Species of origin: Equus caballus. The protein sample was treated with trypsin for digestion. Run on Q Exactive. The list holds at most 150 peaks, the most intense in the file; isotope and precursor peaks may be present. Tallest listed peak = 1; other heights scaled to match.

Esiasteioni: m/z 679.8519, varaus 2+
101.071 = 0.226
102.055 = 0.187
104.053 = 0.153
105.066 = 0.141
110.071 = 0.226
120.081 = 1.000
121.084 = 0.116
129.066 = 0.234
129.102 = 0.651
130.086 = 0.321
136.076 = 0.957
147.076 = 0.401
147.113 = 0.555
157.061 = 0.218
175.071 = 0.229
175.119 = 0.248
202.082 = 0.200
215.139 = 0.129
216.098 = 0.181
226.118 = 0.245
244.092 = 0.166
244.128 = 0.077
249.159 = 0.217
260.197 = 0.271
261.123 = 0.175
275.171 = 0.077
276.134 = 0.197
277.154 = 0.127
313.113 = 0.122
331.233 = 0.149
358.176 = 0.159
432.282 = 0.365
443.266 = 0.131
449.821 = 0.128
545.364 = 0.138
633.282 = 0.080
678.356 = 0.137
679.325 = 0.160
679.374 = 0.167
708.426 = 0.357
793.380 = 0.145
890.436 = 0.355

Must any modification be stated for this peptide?
No, none.

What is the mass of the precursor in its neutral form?
Mass (neutral) 1357.689 Da, computed as (m/z − 1.00728) × 2.

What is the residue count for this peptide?
12 residues in total.

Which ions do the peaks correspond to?
imm Q (101.071); imm F (120.081); imm F M+1 (121.084); y1-H2O (129.102); y1-NH3 (130.086); imm Y (136.076); a2 (147.076); y1 (147.113); b2-H2O (157.061); b2 (175.071); internal SN (202.082); internal IT (215.139); b3-H2O (244.092); internal YI-CO (249.159); y2 (260.197); internal FQ (276.134); internal YI (277.154); y3 (331.233); y4 (432.282); y5 (545.364); y6 (708.426)

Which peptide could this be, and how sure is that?
SSSNFQYITALK [high, 99%]

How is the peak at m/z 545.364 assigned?
m/z 545.364 represents y5, namely the last 5 residues (ITALK), charge 1+.

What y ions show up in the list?
y1, y2, y3, y4, y5 and y6.

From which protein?
Fibrinogen beta chain (FGB, F6PH38), residues 145 to 156.